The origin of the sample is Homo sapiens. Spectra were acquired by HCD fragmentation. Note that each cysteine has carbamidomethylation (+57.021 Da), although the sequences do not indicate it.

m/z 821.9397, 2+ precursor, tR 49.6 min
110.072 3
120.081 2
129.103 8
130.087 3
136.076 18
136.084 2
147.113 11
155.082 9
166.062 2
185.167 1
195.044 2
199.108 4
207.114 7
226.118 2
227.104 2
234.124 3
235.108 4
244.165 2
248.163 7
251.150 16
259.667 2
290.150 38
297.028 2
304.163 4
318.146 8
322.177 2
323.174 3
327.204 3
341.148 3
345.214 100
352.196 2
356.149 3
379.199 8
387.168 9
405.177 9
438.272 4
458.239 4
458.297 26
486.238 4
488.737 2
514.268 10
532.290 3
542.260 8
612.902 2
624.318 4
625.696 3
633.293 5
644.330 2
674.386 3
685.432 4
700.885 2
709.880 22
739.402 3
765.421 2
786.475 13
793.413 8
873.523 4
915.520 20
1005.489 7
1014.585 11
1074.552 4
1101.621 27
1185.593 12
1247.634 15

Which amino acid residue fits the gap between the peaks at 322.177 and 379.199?
The separation is 57.022, consistent with glycine (G) at residue mass 57.021.

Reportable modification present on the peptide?
Yes, report cyclisation to pyroglutamate on the N-terminus.

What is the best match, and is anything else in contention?
1. [Gln->pyro-Glu]-QLPGYSVETNILPTK (very strong, 99%)

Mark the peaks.
y3 at 345.21 | y10 at 1101.62 | y4 at 458.30 | y13^2 at 709.88 | y8 at 915.52 | immonium Y at 136.08 | y7 at 786.48 | b11 at 1185.59 | y9 at 1014.59 | y1 at 147.11 | a5 at 514.27 | int PG at 155.08 | int PGYS at 405.18 | b4 at 379.20 | b5 at 542.26 | y1-18 at 129.10 | int PGY at 318.15 | b2-18 at 207.11 | y2 at 248.16 | int PGYSVE at 633.29 | int NILP at 438.27 | b3-18 at 304.16 | int PT at 199.11 | y6 at 685.43 | y3-18 at 327.20 | y1-17 at 130.09 | b3 at 322.18 | y13-18^2 at 700.89

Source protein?
CNK3/IPCEF1 fusion protein (CNK3/IPCEF1, G9CGD6), residues 404 to 418; number of other genes with the same peptide: 1.

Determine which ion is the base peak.
m/z 345.214: y3, the last 3 residues (PTK), charge 1+.